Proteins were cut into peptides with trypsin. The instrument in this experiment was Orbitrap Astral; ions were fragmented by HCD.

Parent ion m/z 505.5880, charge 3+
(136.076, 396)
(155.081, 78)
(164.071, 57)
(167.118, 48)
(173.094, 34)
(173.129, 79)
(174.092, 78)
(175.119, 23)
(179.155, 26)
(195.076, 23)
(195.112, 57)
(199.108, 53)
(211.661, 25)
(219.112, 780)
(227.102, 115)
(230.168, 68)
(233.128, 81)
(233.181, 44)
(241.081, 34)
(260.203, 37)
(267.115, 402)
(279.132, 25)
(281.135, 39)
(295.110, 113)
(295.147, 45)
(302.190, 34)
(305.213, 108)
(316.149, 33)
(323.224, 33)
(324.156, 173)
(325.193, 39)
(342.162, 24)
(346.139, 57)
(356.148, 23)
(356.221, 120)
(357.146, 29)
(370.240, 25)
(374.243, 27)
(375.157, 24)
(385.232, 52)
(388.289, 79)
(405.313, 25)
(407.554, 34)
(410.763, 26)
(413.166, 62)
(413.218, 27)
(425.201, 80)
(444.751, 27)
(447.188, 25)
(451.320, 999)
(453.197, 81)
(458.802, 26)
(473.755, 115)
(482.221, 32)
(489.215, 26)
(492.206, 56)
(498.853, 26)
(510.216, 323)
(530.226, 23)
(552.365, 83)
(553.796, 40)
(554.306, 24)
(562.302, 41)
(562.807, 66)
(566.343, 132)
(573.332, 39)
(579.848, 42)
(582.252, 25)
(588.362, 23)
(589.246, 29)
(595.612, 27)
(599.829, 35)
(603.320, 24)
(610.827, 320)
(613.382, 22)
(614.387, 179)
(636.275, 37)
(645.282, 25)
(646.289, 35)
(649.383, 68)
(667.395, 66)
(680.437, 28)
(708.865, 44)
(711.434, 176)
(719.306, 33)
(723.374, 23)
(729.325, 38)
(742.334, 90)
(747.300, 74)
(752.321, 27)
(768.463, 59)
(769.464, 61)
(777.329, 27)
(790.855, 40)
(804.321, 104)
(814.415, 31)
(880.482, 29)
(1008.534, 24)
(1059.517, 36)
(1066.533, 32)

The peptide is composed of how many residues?
10 residues.

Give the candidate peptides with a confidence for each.
#1 YMPPEEGPYK(tmtpro): 0.99

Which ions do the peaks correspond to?
- y1 +K(tmtpro), 451.320
- y2 +Y, 614.387
- y3 +P, 711.434
- y3²⁺, 356.221
- y4 +G, 768.463
- y7²⁺ +PEE, 562.302
- y8²⁺ +P, 610.827
- y8³⁺, 407.554
- b2 +YM, 295.110
- b4 +PP, 489.215
- b6 +EE, 747.300
- b7 +G, 804.321
- y6-H2O, 1008.534
- a2, 267.115
- a6, 719.306
- PPE internal, 324.156
- PEEG internal, 413.166
- EGPY internal, 447.188
- PPEE internal, 453.197
- PPEEG internal, 510.216
- immonium Y, 136.076
- tag ion, 305.213